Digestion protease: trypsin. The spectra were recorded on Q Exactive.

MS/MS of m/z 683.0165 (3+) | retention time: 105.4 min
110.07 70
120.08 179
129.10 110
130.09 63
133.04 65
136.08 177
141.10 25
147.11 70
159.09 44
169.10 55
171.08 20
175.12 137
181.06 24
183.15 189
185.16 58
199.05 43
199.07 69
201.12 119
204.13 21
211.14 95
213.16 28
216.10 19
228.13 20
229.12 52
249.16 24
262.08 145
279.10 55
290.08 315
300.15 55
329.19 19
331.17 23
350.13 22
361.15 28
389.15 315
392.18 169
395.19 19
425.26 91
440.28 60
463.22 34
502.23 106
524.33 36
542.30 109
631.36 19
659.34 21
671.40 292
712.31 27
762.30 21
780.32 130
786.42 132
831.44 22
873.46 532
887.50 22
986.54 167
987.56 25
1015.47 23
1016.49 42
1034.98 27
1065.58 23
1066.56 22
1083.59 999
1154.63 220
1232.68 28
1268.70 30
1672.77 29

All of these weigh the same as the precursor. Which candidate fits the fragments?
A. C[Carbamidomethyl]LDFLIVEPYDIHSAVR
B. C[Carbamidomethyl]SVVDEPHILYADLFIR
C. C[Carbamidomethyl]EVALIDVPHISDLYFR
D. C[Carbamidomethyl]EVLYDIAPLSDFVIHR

D
How many b and y ions does each candidate match? 2 for A, 1 for B, 3 for C and 14 for D.

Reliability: 99%
Fragment assignments: 1083.59: y9; 873.46: y7; 389.15: b3; 290.08: b2; 671.40: y5; 1154.63: y10; 183.15: internal-PL-CO; 120.08: Imm-F; 136.08: Imm-Y; 392.18: internal-LYD; 986.54: y8; 262.08: a2; 175.12: y1; 786.42: y6; 780.32: b6; 201.12: internal-LS; 542.30: y9²⁺; 502.23: b4; 211.14: internal-PL; 425.26: y3; 110.07: Imm-H; 133.04: a1; 185.16: internal-VL-CO; 300.15: internal-DIA; 169.10: internal-AP; 279.10: internal-YD; 229.12: internal-EV; 524.33: y4; 463.22: internal-YDIA; 213.16: internal-VL; 361.15: a3; 141.10: internal-AP-CO; 1065.58: y9-H2O; 350.13: internal-SDF; 1066.56: y9-NH3; 659.34: internal-PLSDFV; 762.30: b6-H2O